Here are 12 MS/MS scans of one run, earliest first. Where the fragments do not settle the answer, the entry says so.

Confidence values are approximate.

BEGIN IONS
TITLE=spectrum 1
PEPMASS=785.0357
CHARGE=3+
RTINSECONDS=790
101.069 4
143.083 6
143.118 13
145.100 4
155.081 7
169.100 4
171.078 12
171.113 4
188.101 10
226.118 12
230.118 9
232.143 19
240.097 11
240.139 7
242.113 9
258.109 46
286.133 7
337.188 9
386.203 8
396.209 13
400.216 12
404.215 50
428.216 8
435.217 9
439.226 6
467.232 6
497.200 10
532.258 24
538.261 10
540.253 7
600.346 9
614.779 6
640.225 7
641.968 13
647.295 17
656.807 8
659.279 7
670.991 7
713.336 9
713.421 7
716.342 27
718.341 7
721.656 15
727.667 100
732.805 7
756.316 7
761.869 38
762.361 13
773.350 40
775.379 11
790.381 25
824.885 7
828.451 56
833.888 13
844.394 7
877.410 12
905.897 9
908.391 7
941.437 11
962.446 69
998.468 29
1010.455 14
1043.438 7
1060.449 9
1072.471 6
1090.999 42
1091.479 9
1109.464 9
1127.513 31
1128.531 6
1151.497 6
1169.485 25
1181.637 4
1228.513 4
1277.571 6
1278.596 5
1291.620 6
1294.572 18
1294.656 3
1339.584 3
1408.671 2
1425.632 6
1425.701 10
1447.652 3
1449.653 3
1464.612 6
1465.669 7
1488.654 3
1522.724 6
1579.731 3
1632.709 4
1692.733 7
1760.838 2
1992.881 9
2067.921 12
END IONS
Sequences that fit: no confident match

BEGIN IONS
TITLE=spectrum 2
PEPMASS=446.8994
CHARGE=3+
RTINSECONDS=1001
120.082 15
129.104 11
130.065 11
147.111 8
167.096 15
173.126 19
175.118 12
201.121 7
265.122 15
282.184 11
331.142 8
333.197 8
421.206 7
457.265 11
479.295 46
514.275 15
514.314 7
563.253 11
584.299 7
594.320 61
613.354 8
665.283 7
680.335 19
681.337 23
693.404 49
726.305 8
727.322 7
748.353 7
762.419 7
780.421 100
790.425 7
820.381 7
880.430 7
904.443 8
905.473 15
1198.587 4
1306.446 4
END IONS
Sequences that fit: unassigned

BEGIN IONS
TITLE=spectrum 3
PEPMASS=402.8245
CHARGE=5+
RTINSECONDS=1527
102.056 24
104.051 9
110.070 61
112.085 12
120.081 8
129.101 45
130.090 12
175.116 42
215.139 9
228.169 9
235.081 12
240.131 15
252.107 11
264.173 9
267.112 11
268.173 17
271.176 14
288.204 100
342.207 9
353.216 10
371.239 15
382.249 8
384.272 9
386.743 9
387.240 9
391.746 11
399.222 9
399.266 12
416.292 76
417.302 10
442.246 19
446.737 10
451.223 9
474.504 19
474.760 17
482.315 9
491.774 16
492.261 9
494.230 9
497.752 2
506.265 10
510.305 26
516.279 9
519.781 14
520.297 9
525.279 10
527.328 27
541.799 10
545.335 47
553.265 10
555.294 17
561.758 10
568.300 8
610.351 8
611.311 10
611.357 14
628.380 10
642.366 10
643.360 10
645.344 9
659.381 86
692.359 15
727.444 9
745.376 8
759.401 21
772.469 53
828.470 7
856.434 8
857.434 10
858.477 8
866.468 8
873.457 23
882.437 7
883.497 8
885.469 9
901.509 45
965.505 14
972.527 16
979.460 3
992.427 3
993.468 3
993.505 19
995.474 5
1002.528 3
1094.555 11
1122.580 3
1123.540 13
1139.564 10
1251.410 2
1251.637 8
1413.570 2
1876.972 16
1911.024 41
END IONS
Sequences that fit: {"TLVLEKQC(cam)HEKDLQLR": "90%"}
Matched peaks: 288.204 [y2]; 110.070 [Imm-H]; 772.469 [y6]; 901.509 [y7]; 175.116 [y1]; 102.056 [Imm-E]; 442.246 [y7-H2O²⁺]; 555.294 [b9²⁺]; 972.527 [b8]; 519.781 [y8²⁺]; 271.176 [y2-NH3]; 611.311 [b10-NH3²⁺]; 215.139 [b2]; 399.222 [p-H2O⁵⁺]; 386.743 [y6²⁺]; 883.497 [y7-H2O]

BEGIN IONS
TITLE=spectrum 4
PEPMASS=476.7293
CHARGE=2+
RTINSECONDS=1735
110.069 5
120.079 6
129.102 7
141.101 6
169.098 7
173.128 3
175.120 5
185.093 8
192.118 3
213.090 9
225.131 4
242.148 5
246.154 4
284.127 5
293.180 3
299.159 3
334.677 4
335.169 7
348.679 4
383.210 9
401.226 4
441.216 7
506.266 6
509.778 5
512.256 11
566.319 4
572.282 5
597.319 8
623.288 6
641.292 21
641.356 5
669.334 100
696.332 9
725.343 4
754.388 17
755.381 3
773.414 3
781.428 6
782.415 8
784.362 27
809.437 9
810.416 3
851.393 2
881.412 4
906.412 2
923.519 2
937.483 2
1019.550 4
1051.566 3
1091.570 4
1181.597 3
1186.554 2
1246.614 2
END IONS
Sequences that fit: {"APSADQHAR": "50%"}
Matched peaks: 784.362 [y7]; 383.210 [y3]; 169.098 [b2]; 441.216 [y8²⁺]; 141.101 [a2]; 175.120 [y1]; 110.069 [Imm-H]; 246.154 [y2]; 881.412 [y8]

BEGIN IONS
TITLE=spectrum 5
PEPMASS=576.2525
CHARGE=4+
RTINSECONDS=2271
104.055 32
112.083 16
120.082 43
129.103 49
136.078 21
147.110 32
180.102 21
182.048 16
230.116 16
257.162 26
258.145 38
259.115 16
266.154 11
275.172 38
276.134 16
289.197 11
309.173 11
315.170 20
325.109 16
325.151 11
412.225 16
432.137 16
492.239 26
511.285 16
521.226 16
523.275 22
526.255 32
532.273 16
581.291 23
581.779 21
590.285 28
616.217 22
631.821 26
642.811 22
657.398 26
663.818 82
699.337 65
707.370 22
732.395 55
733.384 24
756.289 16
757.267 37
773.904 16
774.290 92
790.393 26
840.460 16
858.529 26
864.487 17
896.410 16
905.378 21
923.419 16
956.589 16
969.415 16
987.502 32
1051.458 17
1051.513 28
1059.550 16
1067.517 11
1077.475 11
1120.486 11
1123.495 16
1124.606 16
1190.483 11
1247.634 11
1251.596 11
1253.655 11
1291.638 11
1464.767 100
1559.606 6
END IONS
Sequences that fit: {"TGPSSNDDMAFQFNPRM(ox)DQK": "90%"}
Matched peaks: 774.290 [b8]; 663.818 [y10²⁺]; 699.337 [y11²⁺]; 129.103 [y1-H2O]; 120.082 [Imm-F]; 275.172 [y2]; 258.145 [y2-NH3]; 757.267 [b8-NH3]; 987.502 [y8-CH4SO]; 104.055 [Imm-M]; 526.255 [y8²⁺]; 1051.513 [y8]; 590.285 [y9²⁺]; 257.162 [y2-H2O]; 631.821 [y10-CH4SO²⁺]; 790.393 [y6]; 581.779 [y9-NH3²⁺]; 756.289 [b8-H2O]; 432.137 [internal-SNDD]; 325.151 [b4-H2O]

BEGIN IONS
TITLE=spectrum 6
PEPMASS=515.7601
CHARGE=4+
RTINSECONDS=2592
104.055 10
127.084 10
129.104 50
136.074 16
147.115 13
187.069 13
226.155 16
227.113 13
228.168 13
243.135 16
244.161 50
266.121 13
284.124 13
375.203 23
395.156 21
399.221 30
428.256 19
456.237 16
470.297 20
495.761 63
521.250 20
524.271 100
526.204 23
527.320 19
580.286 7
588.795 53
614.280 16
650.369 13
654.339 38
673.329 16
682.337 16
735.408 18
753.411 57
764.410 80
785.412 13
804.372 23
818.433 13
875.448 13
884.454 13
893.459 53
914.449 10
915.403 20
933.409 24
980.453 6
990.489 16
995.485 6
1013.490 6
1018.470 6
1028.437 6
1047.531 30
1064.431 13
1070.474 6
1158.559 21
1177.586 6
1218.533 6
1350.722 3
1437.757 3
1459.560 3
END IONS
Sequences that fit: {"VKIEGPEMEGPEGGFKMPK": "99%"}
Matched peaks: 524.271 [y10²⁺]; 764.410 [y7]; 495.761 [y9²⁺]; 753.411 [b7]; 588.795 [y11²⁺]; 893.459 [y8]; 129.104 [y1-H2O]; 244.161 [y2]; 1047.531 [y10]; 375.203 [y3]; 1158.559 [y11-H2O]; 470.297 [b4]; 527.320 [b5]; 735.408 [b7-H2O]; 226.155 [y2-H2O]; 243.135 [internal-IE]; 990.489 [y9]; 147.115 [y1]; 187.069 [internal-EG]; 284.124 [internal-EGP]; 650.369 [y5]; 884.454 [b8]; 228.168 [b2]; 875.448 [y8-H2O]; 104.055 [Imm-M]; 580.286 [y11-NH3²⁺]; 995.485 [b9-H2O]; 1013.490 [b9]

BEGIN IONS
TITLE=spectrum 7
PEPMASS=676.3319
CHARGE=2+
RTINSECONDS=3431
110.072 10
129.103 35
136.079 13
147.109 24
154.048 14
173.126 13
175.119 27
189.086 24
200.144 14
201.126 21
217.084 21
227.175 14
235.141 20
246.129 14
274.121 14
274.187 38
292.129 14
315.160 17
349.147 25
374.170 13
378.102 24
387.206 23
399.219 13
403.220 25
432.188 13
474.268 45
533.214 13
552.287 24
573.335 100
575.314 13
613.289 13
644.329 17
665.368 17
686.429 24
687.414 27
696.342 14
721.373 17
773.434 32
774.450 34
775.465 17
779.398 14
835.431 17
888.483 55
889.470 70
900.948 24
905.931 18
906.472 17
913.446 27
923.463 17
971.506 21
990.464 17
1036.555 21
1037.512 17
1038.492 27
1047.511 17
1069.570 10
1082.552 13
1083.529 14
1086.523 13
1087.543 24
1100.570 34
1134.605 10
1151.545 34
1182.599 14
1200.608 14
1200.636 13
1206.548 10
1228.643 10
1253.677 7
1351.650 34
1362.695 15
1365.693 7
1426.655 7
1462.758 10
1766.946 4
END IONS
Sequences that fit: not identified

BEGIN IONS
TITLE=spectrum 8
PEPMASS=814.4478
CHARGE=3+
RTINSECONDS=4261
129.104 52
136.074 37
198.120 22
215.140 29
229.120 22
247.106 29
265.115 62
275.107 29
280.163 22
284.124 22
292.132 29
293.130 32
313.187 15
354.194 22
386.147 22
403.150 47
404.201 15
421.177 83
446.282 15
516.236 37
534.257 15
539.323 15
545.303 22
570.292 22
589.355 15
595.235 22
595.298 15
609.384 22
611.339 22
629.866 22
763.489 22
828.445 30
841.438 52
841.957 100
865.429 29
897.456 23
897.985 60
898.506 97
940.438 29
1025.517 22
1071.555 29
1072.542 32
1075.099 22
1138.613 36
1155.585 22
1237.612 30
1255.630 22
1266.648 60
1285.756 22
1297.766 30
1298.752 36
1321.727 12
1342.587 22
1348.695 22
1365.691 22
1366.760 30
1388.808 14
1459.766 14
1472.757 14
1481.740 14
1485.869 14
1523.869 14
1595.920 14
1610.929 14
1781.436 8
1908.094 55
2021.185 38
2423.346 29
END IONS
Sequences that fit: {"EYQLLLSTKVQLEREISTYK": "90%"}
Matched peaks: 421.177 [b3]; 265.115 [a2]; 897.985 [y15²⁺]; 1266.648 [y10]; 1908.094 [y16]; 129.104 [y1-H2O]; 2021.185 [y17]; 136.074 [Imm-Y]; 516.236 [b4-H2O]; 1138.613 [y9]; 275.107 [b2-H2O]; 611.339 [y5]; 1025.517 [y8]; 1075.099 [y18²⁺]; 1348.695 [y11-NH3]; 534.257 [b4]

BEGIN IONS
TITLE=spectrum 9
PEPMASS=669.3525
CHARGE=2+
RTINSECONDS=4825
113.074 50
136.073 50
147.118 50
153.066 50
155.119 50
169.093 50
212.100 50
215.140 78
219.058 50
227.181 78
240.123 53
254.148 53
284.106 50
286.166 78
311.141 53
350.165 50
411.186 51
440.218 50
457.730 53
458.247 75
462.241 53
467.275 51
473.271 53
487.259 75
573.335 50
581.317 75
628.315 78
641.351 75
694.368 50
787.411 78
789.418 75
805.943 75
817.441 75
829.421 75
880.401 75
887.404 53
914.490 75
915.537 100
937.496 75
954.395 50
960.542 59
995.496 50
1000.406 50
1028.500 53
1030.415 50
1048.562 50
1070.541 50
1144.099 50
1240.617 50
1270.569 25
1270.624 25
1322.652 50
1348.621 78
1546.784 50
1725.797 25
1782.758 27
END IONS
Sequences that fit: no peptide assigned

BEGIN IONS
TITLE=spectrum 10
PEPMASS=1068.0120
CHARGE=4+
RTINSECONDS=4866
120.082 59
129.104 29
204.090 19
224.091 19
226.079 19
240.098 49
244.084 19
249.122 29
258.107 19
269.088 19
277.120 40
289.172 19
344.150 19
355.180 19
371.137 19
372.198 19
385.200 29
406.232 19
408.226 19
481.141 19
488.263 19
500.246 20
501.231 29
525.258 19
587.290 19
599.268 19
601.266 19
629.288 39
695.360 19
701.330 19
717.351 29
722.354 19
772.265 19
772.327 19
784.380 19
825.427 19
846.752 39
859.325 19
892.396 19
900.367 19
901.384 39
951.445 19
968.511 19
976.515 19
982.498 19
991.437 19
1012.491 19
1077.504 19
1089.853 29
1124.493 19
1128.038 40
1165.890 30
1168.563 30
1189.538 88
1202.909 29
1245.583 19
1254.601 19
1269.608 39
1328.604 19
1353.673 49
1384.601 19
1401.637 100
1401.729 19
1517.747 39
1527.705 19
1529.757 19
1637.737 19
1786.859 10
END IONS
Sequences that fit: {"QLFEQQNNDNGFKPAPSVTGYFGTVKPDPNFNAQNDAAK": "90%"}
Matched peaks: 1401.637 [y13]; 1189.538 [y11]; 120.082 [Imm-F]; 240.098 [internal-EQ-H2O]; 1353.673 [y26²⁺]; 277.120 [internal-FE]; 1128.038 [y21²⁺]; 629.288 [b5-NH3]; 846.752 [y24³⁺]; 1269.608 [y24²⁺]; 1165.890 [y33³⁺]; 1168.563 [b21²⁺]; 249.122 [internal-FE-CO]; 501.231 [b4-NH3]; 717.351 [y7]; 1089.853 [y31³⁺]; 500.246 [b4-H2O]; 258.107 [internal-EQ]; 372.198 [b3-NH3]; 701.330 [y13²⁺]; 1077.504 [y20²⁺]; 1384.601 [y13-NH3]; 1529.757 [y14]; 1786.859 [y17]

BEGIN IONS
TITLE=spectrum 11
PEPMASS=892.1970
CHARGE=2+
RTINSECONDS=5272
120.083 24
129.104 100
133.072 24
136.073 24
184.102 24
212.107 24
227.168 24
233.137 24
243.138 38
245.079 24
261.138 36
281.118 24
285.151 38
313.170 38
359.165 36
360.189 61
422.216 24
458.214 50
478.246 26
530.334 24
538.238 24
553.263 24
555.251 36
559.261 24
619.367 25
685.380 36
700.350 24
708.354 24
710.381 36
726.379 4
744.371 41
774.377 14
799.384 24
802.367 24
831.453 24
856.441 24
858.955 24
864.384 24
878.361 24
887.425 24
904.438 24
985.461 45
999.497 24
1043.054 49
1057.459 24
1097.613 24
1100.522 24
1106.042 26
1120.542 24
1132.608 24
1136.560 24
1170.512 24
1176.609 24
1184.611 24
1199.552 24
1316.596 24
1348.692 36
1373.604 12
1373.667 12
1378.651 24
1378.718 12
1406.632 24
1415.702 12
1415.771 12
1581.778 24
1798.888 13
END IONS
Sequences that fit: no reliable match

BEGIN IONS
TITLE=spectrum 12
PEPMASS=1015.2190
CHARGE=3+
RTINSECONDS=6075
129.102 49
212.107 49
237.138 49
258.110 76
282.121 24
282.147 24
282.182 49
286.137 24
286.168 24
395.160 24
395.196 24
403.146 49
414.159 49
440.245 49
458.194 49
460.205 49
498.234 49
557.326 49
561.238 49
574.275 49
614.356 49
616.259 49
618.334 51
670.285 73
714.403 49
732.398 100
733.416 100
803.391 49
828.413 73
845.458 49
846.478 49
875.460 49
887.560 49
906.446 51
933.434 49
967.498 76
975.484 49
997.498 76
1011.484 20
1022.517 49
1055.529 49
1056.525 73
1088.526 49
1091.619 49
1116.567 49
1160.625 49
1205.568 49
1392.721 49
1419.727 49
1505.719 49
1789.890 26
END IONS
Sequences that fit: not identified

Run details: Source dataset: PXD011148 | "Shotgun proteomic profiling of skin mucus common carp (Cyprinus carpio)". The origin of the sample is Cyprinus carpio. Digestion protease: trypsin. Instrument = TripleTOF 5600.